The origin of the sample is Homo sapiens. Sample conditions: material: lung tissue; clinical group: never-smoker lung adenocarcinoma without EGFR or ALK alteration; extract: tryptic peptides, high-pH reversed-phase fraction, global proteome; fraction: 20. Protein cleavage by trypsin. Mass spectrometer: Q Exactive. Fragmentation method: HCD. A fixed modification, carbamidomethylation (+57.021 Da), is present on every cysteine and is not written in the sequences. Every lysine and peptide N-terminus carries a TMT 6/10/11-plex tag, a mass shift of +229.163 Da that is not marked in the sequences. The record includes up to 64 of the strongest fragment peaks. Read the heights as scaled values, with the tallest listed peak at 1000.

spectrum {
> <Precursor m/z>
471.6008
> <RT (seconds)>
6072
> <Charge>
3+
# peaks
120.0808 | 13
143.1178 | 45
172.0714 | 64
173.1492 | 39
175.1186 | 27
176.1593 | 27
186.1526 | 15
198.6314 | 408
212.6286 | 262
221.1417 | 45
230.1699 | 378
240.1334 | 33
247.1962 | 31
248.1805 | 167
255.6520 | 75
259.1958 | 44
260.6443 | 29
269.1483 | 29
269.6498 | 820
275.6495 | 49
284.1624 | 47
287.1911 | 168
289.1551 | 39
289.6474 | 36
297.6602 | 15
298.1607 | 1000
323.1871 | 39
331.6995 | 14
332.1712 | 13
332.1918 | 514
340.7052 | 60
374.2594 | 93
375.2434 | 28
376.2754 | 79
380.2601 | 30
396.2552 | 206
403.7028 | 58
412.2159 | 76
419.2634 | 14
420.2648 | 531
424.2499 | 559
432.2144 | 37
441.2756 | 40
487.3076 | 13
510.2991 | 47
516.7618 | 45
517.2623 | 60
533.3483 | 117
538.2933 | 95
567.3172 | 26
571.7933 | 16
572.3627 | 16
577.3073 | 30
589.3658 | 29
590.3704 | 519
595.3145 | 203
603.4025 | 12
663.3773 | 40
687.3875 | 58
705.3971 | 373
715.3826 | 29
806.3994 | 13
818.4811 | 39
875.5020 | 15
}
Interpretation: FAM(ox)LDDVK
Reliability: highly likely
PTMs: oxidation on M3
Monoisotopic mass: 1411.7787 Da
Precursor mass error: +1.3 ppm
Protein: Angiopoietin-related protein 3 (ANGPTL3, Q9Y5C1)
Precursor neutral mass: 1411.781 Da
Peak labels: 376.2754 (y1) | 590.3704 (y3) | 705.3971 (y4) | 818.4811 (y5) | 595.3145 (b3) | 572.3627 (y3-H2O) | 687.3875 (y4-H2O) | 567.3172 (a3) | 120.0808 (imm F) | 230.1699 (tag ion)